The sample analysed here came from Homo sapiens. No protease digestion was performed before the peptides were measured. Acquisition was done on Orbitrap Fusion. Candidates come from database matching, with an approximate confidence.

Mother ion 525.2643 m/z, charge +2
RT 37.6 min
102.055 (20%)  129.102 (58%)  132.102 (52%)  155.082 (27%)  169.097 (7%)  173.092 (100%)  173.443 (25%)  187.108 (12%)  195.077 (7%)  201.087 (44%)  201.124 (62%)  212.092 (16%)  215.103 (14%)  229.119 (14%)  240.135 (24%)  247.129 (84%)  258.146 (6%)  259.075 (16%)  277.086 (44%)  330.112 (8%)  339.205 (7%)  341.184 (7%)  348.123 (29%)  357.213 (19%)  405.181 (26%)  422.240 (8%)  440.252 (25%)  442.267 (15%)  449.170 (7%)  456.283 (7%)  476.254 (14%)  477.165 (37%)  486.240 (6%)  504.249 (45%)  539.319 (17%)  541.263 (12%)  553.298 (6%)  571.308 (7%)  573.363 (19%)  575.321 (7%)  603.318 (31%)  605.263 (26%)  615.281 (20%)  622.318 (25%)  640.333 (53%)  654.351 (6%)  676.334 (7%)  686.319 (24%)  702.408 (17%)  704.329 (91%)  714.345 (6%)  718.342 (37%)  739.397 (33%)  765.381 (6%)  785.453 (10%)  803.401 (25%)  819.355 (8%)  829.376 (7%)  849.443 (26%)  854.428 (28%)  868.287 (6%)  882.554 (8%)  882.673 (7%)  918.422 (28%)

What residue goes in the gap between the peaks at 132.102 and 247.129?
For a gap of 115.027, the match is aspartate (D), with residue mass 115.027.

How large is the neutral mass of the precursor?
It comes to 1048.514 Da, via (m/z − 1.00728) × 2.

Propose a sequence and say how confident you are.
AEM(ox)EKVVDI (99%)

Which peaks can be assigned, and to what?
132.102 is y1 | 247.129 is y2 | 573.363 is y5 | 702.408 is y6 | 849.443 is y7 | 201.087 is b2 | 348.123 is b3 | 477.165 is b4 | 605.263 is b5 | 704.329 is b6 | 803.401 is b7 | 918.422 is b8 | 229.119 is y2-H2O | 330.112 is b3-H2O | 541.263 is b5-CH4SO | 640.333 is b6-CH4SO | 686.319 is b6-H2O | 739.397 is b7-CH4SO | 854.428 is b8-CH4SO | 173.092 is a2 | 449.170 is a4 | 676.334 is a6 | 187.108 is int VD-CO | 215.103 is int VD | 240.135 is int EK-H2O | 258.146 is int EK | 259.075 is int EM(ox)-H2O | 277.086 is int EM(ox) | 339.205 is int EKV-H2O | 357.213 is int EKV | 405.181 is int M(ox)EK | 442.267 is int KVVD | 456.283 is int EKVV | 504.249 is int M(ox)EKV | 102.055 is imm. E

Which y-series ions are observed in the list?
y1, y2, y5, y6 and y7.

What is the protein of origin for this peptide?
Protein sidekick-2 (SDK2, Q58EX2), residues 320 to 328.